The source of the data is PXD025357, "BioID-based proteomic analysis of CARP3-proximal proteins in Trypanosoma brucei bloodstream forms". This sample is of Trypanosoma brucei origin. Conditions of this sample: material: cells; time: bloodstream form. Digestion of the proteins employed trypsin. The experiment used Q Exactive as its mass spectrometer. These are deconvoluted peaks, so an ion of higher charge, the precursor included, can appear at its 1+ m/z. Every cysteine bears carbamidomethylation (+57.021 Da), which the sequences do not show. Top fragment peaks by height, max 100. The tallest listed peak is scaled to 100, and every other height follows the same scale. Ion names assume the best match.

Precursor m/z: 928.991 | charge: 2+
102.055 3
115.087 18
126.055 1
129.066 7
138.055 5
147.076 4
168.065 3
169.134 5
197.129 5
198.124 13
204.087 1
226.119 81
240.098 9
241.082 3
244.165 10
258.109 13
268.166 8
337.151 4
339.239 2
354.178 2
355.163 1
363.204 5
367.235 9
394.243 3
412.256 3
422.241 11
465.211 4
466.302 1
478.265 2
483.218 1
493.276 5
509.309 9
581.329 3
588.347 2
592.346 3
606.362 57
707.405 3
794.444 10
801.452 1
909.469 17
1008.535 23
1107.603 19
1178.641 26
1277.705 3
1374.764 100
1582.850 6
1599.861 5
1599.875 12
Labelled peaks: 102.055: a1, 169.134: internal-PV-CO, 197.129: internal-PV, 198.124: internal-QP-CO, 226.119: internal-QP, 240.098: b2-H2O, 241.082: b2-NH3, 244.165: y2, 258.109: b2, 268.166: internal-PVA, 337.151: b3-H2O, 354.178: internal-QPQ, 355.163: b3, 363.204: internal-PPPA, 367.235: internal-PVAV, 394.243: y4-H2O, 412.256: y4, 422.241: internal-PQPV, 465.211: b4-H2O, 466.302: internal-PVAVV, 483.218: b4, 493.276: internal-PQPVA, 509.309: y5, 581.329: internal-PVAVVD, 592.346: internal-PQPVAV, 606.362: y6, 707.405: y7, 794.444: y8, 909.469: y9, 1008.535: y10, 1107.603: y11, 1178.641: y12, 1277.705: y13, 1374.764: y14, 1582.850: y16-NH3, 1599.875: y16
Peptide call: EQPQPVAVVDSTPPPAPK
Assignment confidence: almost certain, 99%
Modified residues: none; Elemental formula: C83H133N21O27; Matched intensity: 90%; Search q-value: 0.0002; Source protein: PX domain-containing protein (Tb07.26A24.860, Q57X66); Neutral mass: 1855.967 Da